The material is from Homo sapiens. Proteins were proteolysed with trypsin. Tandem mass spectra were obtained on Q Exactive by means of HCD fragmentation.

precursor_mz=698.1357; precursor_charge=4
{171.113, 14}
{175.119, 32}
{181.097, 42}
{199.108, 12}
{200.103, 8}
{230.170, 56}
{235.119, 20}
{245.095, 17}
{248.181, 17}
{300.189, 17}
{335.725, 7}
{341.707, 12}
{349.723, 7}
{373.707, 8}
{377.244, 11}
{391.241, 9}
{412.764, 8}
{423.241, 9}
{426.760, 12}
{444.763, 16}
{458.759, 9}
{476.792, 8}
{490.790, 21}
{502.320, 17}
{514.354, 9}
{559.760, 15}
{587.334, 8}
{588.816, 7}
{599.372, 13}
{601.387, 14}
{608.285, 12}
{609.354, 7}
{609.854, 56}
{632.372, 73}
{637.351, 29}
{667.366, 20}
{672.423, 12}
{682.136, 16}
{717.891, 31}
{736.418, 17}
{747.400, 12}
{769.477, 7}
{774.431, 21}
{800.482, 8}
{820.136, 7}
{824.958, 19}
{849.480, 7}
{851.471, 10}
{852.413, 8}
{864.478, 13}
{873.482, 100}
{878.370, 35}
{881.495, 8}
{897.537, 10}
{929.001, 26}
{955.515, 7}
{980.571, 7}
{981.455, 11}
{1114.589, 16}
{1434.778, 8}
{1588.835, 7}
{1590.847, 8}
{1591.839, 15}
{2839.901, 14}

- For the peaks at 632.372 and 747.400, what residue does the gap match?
  The distance between the peaks is 115.028, which fits the residue mass of aspartate (D), 115.027.

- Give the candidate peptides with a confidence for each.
  M(+15.99)PSGK(+229.16)VAQPTITDNK(+229.16)DGTVTVR (fairly confident, 85%); or MP(+15.99)SGK(+229.16)VAQPTITDNK(+229.16)DGTVTVR (doubtful, 10%)

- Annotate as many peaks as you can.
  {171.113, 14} internal VA
{175.119, 32} y1
{181.097, 42} b2-CH4SO
{199.108, 12} internal PT
{200.103, 8} internal AQ
{230.170, 56} cleaved tag
{235.119, 20} ?
{245.095, 17} b2
{248.181, 17} ?
{300.189, 17} internal VTV
{335.725, 7} ?
{341.707, 12} ?
{349.723, 7} ?
{373.707, 8} b5++
{377.244, 11} ?
{391.241, 9} ?
{412.764, 8} ?
{423.241, 9} b6++
{426.760, 12} ?
{444.763, 16} ?
{458.759, 9} b7++
{476.792, 8} ?
{490.790, 21} ?
{502.320, 17} internal SGK(+229.16)
{514.354, 9} internal GK(+229.16)V
{559.760, 15} ?
{587.334, 8} internal DNK(+229.16)
{588.816, 7} ?
{599.372, 13} internal PSGK(+229.16)
{601.387, 14} internal SGK(+229.16)V
{608.285, 12} ?
{609.354, 7} ?
{609.854, 56} y9++
{632.372, 73} y6
{637.351, 29} ?
{667.366, 20} y10++
{672.423, 12} ?
{682.136, 16} prec-CH4SO++++
{717.891, 31} y11++
{736.418, 17} ?
{747.400, 12} y7
{769.477, 7} internal PSGK(+229.16)VA
{774.431, 21} y12++
{800.482, 8} ?
{820.136, 7} y19+++
{824.958, 19} y13++
{849.480, 7} ?
{851.471, 10} ?
{852.413, 8} ?
{864.478, 13} y14-H2O++
{873.482, 100} y14++
{878.370, 35} ?
{881.495, 8} y21+++
{897.537, 10} ?
{929.001, 26} y15-NH3++
{955.515, 7} ?
{980.571, 7} b8-CH4SO
{981.455, 11} ?
{1114.589, 16} ?
{1434.778, 8} y11
{1588.835, 7} ?
{1590.847, 8} ?
{1591.839, 15} ?
{2839.901, 14} ?

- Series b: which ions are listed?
  b2, b5, b6 and b7.

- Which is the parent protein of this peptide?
  Filamin-A (FLNA, P21333), residues 1810 to 1831.

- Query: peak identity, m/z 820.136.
  You are looking at y19+++ at m/z 820.136, which corresponds to the last 19 residues (GKVAQPTITDNKDGTVTVR), charge 3+.